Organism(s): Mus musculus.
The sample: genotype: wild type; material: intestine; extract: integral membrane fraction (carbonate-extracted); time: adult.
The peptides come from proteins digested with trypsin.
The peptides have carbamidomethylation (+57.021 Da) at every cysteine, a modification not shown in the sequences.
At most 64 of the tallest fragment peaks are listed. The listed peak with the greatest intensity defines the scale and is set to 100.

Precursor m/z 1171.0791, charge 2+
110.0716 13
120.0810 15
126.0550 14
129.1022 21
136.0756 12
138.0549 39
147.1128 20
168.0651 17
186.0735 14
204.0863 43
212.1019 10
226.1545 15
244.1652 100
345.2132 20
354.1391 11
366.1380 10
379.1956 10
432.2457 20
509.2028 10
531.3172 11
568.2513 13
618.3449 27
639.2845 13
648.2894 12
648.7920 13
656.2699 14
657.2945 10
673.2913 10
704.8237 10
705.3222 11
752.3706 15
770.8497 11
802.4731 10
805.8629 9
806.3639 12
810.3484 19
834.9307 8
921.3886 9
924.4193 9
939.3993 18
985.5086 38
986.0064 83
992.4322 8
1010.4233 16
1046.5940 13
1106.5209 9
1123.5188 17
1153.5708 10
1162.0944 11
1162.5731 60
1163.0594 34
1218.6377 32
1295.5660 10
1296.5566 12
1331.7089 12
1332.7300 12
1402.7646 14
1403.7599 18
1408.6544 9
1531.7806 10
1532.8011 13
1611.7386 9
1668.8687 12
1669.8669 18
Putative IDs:
1. EGANPGFHEAIGDIMALSVSTPK (confidence 99%)
Modifications: none
Error: +0.7 ppm
Share of listed intensity explained: 74%
Assignments:
110.07  imm. H
120.08  imm. F
129.10  y1-H2O
147.11  y1
212.10  internal NP
226.15  y2-H2O
244.17  y2
345.21  y3
354.14  b4-H2O
432.25  y4
509.20  b6-NH3
531.32  y5
568.25  internal PGFHE
618.34  y6
639.28  b13-H2O²⁺
648.29  b13²⁺
648.79  b13²⁺ M+1
656.27  b7-NH3
673.29  b7
704.82  b14²⁺
705.32  b14²⁺ M+1
802.47  y8
805.86  b16²⁺
806.36  b16²⁺ M+1
810.35  b8
834.93  y16²⁺
921.39  b9-H2O
939.40  b9
985.51  y19²⁺
986.01  y19²⁺ M+1
992.43  b10-H2O
1010.42  b10
1046.59  y10
1123.52  b11
1162.09  prec-H2O²⁺
1162.57  prec-NH3²⁺
1218.64  y12
1295.57  b13
1331.71  y13
1402.76  y14
1403.76  y14 M+1
1408.65  b14
1531.78  y15
1668.87  y16
1669.87  y16 M+1